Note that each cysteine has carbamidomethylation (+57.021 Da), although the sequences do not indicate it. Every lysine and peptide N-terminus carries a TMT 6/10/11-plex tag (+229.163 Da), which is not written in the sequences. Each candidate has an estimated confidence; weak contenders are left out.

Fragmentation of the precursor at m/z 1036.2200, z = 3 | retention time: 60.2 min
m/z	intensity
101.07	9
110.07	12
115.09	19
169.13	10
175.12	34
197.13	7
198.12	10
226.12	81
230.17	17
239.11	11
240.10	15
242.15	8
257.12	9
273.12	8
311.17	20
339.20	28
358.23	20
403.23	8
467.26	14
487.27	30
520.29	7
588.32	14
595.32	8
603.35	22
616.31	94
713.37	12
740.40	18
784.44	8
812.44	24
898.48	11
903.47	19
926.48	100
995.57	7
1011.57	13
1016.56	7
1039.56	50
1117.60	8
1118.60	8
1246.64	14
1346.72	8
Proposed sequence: QEEPVNIPQLQQQVETLYHSLLDR 99%
Chemical formula: C134[13C]4H221N36[15N]O44 | Calculated mass: 3105.6298 Da | Precursor mass error: +2.7 ppm | Intensity explained: 92% | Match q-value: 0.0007 | Source protein: Spectrin alpha chain, erythrocytic 1 (Spta1, P08032) | Taxon: Mus musculus | Measured neutral mass: 3105.638 Da
Annotation:
101.07	9	imm(Q)
110.07	12	imm(H)
115.09	19	unknown
169.13	10	internal PV-CO
175.12	34	y1
197.13	7	internal PV
198.12	10	internal PQ-CO
226.12	81	internal PQ
230.17	17	whole tag
239.11	11	unknown
240.10	15	unknown
242.15	8	internal QL
257.12	9	internal QQ
273.12	8	y2-NH3
311.17	20	internal PVN
339.20	28	internal IPQ
358.23	20	b1
403.23	8	y3
467.26	14	internal PQLQ
487.27	30	b2
520.29	7	unknown
588.32	14	a3
595.32	8	internal PQLQQ
603.35	22	y5
616.31	94	b3
713.37	12	b4
740.40	18	y6
784.44	8	a5
812.44	24	b5
898.48	11	a6
903.47	19	y7
926.48	100	b6
995.57	7	unknown
1011.57	13	a7
1016.56	7	y8
1039.56	50	b7
1117.60	8	y9
1118.60	8	b8-H2O
1246.64	14	y10
1346.72	8	unknown

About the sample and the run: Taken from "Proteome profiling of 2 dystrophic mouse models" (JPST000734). Species sampled: Mus musculus. Recorded for this sample: strain: C57BL/6 background; material: tibialis anterior muscle; health: mixed: healthy and Duchenne muscular dystrophy models; multiplexed genotypes: wild type, mdx, mdx52 (3 mice each); fraction: IEF fraction 39. Proteins were subjected to digestion with trypsin. MS instrument: Q Exactive | fragmentation: HCD.